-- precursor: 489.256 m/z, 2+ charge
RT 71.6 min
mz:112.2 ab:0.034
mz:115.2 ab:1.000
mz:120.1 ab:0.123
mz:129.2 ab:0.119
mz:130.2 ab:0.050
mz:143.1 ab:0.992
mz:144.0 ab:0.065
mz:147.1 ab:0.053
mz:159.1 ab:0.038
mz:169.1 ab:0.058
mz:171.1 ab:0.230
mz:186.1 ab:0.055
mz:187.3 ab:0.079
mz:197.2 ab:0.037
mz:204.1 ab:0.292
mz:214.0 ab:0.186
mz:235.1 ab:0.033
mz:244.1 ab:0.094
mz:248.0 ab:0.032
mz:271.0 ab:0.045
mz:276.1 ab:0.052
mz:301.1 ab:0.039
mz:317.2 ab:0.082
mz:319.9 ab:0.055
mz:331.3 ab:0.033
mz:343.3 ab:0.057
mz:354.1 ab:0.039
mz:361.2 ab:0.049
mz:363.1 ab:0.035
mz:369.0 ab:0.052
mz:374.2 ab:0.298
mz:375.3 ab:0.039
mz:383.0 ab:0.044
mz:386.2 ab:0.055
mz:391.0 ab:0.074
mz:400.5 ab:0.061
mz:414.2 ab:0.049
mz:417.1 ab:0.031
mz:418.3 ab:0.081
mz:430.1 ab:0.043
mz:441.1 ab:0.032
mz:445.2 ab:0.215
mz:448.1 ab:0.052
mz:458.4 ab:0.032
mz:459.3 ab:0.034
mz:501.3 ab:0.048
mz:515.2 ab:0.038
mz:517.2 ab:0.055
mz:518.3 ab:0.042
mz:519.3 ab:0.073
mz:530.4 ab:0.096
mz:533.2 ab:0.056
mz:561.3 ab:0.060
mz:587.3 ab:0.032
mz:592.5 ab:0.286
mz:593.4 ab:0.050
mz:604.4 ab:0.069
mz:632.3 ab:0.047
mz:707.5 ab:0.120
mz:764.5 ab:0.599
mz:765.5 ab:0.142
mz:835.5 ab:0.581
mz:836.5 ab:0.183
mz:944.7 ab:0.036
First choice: [Carbamyl]-VAGDFAGIGK
Conf.: 80%
Alternative assignments: none
Measured neutral mass: 976.497 Da
Fragment matches:
mz,ion
115.2,a1
143.1,b1
764.5,y8
835.5,y9
374.2,y4
204.1,y2
592.5,y6
445.2,y5
214.0,b2
836.5,y9 isotope
765.5,y8 isotope
120.1,Imm-F
707.5,y7
129.2,y1-H2O
317.2,y3
418.3,y9^2+
604.4,b6
533.2,b5
386.2,b4
147.1,y1
593.4,y6 isotope
375.3,y4 isotope
515.2,b5-H2O

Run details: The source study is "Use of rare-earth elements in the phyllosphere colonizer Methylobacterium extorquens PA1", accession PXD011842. Sample origin: Methylorubrum extorquens PA1. Conditions of this sample: strain: PA1; material: bacterial cells. Peptides were generated by digestion with trypsin. For these measurements the instrument was Orbitrap Fusion and fragmentation was done by HCD. Expect fragment mass errors of up to 0.5 m/z.